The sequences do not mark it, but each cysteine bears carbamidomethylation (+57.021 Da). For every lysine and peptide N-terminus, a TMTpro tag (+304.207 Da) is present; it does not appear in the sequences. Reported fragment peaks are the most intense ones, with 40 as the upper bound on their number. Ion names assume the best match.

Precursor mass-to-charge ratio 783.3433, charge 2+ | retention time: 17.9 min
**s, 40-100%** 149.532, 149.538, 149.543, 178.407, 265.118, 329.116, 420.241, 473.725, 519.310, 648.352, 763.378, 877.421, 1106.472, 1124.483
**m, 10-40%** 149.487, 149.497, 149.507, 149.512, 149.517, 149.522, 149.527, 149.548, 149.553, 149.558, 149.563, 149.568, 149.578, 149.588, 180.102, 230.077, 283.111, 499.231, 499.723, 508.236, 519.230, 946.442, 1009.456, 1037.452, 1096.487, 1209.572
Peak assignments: 329.116 -> y2; 420.241 -> b1; 519.310 -> b2; 648.352 -> b3; 763.378 -> b4; 877.421 -> b5; 1037.452 -> b6; 1124.483 -> b7; 265.118 -> y2-CH4SO; 1106.472 -> b7-H2O; 1009.456 -> a6; 1096.487 -> a7
Candidates, best first:
* DVEDNCSLM[Oxidation]Y (prob. 99%)
Modifications: oxidation on M9 | Bonds covered: 8 of 9 | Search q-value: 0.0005 | From protein: Unconventional myosin-VI (MYO6, Q9UM54) | Position in protein: 58-67

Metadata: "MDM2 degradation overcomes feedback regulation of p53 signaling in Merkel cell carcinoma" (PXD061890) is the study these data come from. Taxonomy: Homo sapiens. Proteins were subjected to digestion with trypsin. Setup: Orbitrap Fusion Lumos, HCD.